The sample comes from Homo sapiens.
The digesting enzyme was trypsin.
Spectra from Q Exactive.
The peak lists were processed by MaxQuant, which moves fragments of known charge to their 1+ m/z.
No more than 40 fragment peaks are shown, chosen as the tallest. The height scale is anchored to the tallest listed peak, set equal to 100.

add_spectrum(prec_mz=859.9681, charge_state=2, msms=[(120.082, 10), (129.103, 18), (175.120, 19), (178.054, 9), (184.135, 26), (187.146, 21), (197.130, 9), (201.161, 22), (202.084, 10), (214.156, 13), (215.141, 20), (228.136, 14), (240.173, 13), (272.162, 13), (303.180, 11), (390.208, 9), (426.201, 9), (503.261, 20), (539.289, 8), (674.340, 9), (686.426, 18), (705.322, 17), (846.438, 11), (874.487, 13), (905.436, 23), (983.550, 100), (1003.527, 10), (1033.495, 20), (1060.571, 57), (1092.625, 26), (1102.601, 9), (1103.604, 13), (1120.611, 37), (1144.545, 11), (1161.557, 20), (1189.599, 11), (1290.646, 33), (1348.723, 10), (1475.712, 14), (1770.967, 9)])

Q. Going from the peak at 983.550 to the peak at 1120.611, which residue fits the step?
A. Observed 137.061, residue mass 137.059, matched to histidine (H).

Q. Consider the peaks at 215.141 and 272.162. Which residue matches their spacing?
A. The difference is 57.021, which corresponds to glycine (G), residue mass 57.021.

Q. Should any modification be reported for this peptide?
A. None.

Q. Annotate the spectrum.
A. Imm-F 120.08 | y1 175.12 | a2 187.15 | b2-H2O 197.13 | b2 215.14 | b3 272.16 | y3 390.21 | y5 674.34 | y8 983.55 | y9-H2O 1102.60 | y9 1120.61 | y11 1348.72

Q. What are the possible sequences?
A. TLGVEVHPLVFHTNR (confidence 0.99)

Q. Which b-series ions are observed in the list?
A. b2 and b3.

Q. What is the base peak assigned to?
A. The peak at m/z 983.550 belongs to y8, i.e. the last 8 residues (PLVFHTNR), charge 1+.